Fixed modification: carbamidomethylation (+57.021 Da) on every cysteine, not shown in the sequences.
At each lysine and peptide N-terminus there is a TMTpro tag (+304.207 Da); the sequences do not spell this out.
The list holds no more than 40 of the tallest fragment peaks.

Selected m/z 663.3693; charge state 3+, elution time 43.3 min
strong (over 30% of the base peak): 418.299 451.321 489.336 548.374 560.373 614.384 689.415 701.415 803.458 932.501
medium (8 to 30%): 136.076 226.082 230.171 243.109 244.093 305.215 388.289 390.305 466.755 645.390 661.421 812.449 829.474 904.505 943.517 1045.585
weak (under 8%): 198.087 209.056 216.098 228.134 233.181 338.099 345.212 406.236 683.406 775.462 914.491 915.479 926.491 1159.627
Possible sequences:
  IAAENELNQSYK [0.99]
Modified residues: only the fixed ones
Precursor error: -0.5 ppm
Matched intensity: 84%
Bonds covered: 11 of 11
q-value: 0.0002
Protein: Importin-8 (IPO8, O15397)
Fragment ions:
- 136.076: immonium Y
- 198.087: QS-H2O internal
- 216.098: QS internal
- 226.082: EN-H2O internal
- 228.134: LN internal
- 243.109: NQ internal
- 244.093: EN internal
- 305.215: cleaved tag
- 390.305: a1+
- 406.236: y4-H2O++
- 418.299: b1+
- 451.321: y1+
- 489.336: b2+
- 560.373: b3+
- 614.384: y2+
- 661.421: a4+
- 683.406: y3-H2O+
- 689.415: b4+
- 701.415: y3+
- 775.462: a5+
- 803.458: b5+
- 812.449: y4-NH3+
- 829.474: y4+
- 904.505: a6+
- 914.491: b6-H2O+
- 915.479: b6-NH3+
- 926.491: y5-NH3+
- 932.501: b6+
- 943.517: y5+
- 1045.585: b7+
- 1159.627: b8+

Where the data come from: The origin of the sample is Homo sapiens. Proteins were digested with trypsin. Tandem mass spectra were obtained by HCD.